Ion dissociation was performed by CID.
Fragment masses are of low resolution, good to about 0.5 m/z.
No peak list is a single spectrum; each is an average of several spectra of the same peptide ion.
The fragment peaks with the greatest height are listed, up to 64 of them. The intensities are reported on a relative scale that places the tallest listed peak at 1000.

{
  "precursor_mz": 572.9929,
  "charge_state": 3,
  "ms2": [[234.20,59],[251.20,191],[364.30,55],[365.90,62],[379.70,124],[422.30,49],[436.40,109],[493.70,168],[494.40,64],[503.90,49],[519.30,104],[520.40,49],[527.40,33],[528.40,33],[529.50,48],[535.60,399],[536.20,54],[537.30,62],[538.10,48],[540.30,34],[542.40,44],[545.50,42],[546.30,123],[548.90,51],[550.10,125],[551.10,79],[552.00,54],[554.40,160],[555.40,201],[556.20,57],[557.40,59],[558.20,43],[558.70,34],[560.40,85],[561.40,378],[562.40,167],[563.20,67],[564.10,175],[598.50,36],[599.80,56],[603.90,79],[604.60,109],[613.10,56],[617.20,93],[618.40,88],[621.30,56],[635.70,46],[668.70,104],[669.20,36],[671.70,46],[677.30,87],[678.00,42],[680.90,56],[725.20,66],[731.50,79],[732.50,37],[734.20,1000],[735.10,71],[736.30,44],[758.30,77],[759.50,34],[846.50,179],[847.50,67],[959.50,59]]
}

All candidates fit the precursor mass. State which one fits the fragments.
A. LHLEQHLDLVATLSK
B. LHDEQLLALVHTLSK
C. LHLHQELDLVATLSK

The answer is LHLEQHLDLVATLSK, option A. Number of matched b and y ions: 21 for A, 6 for B and 18 for C.

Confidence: near certain
Fragment annotation:
- y2, 234.20
- b2, 251.20
- b3, 364.30
- b6^2, 379.70
- b7^2, 436.40
- b8^2, 493.70
- y5, 519.30
- y5 13C, 520.40
- y14^3, 535.60
- y10^2, 548.90
- b10^2, 599.80
- y6, 618.40
- b5, 621.30
- y7, 731.50
- y7 13C, 732.50
- y13^2, 734.20
- y8, 846.50
- y8 13C, 847.50
- y9, 959.50